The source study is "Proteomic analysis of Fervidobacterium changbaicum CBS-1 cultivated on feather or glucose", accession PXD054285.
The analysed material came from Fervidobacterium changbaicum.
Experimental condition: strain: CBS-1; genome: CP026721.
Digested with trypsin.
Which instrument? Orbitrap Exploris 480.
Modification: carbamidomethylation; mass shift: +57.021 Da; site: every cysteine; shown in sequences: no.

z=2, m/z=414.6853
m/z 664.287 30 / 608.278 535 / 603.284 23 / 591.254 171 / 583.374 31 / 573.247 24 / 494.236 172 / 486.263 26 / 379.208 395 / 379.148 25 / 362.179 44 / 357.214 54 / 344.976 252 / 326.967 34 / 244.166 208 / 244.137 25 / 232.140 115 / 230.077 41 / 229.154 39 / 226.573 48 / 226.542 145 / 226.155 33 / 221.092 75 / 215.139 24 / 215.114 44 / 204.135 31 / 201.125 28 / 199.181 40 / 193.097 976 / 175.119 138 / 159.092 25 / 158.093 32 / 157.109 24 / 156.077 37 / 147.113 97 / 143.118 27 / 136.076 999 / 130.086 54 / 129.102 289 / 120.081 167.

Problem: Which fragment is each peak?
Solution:
175.119,y1+
232.140,y2+
379.208,y3+
494.236,y4+
608.278,y5+
221.092,b2+
157.109,y1-H2O+
158.093,y1-NH3+
215.114,y2-NH3+
362.179,y3-NH3+
591.254,y5-NH3+
193.097,a2+
230.077,int(ND)
120.081,imm F
136.076,imm Y

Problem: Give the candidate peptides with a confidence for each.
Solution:
1) GYNDFGR (99%)

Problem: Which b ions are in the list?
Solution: b2.

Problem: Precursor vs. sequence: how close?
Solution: That is an error of -0.2 ppm, since the calculated m/z is 414.6854.